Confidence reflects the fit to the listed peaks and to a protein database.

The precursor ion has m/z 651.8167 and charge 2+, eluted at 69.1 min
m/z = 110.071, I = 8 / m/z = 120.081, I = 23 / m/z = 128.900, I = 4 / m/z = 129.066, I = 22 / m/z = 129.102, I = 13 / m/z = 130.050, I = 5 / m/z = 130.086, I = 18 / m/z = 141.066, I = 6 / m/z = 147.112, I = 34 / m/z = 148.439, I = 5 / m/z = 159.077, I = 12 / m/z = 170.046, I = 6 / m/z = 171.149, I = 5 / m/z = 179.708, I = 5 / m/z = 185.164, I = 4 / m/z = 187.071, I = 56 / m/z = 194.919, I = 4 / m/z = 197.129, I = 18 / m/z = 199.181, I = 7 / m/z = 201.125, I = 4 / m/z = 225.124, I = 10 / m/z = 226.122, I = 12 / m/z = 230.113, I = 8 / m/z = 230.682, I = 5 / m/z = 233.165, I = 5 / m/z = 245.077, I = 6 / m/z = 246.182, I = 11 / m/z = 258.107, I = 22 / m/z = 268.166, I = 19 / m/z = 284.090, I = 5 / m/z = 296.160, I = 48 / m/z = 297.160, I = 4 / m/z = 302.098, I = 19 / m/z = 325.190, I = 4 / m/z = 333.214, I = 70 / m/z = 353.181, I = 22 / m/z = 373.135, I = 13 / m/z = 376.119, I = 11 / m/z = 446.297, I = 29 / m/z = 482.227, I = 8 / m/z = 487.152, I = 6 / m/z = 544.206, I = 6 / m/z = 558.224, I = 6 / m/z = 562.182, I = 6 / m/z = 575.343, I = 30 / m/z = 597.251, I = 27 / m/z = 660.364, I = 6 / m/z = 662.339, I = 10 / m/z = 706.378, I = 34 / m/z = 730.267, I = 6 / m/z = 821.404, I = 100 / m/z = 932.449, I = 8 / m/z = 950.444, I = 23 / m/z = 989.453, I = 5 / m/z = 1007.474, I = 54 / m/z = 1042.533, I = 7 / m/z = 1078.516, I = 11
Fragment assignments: 147.11: y1 +K, 246.18: y2 +V, 333.21: y3 +S, 446.30: y4 +I, 575.34: y5 +E, 706.38: y6 +M, 821.40: y7 +D, 950.44: y8 +E, 1007.47: y9 +G, 1078.52: y10 +A, 225.12: b2 +(-17.03)-QL, 296.16: b3 +A, 353.18: b4 +G, 482.23: b5 +E, 597.25: b6 +D, 129.10: y1-H2O, 130.09: y1-NH3, 932.45: y8-H2O, 989.45: y9-H2O, 197.13: a2, 268.17: a3, 129.07: internal-AG, 159.08: internal-GE-CO, 187.07: internal-GE, 201.13: internal-IS, 245.08: internal-ED, 258.11: internal-AGE, 302.10: internal-GED, 373.14: internal-AGED, 376.12: internal-EDM
Possible identities:
1. (-17.03)-QLAGEDMEISVK (confidence 99%)
Error: +1.2 ppm; Explained intensity: 81%; Bond coverage: 10 of 11; Taxon: Homo sapiens; Precursor neutral mass: 1301.619 Da

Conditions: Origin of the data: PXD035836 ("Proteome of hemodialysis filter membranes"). Species: Homo sapiens. Experimental condition: material: hemodialysis membrane eluate; clinical group: end stage renal disease; treatment: hemodialysis; extract: chaotropic buffer elution; time: day 9; method: Orbitrap Exploris 480 with FAIMS. Digestion of the proteins employed trypsin. Fragmentation was carried out by HCD.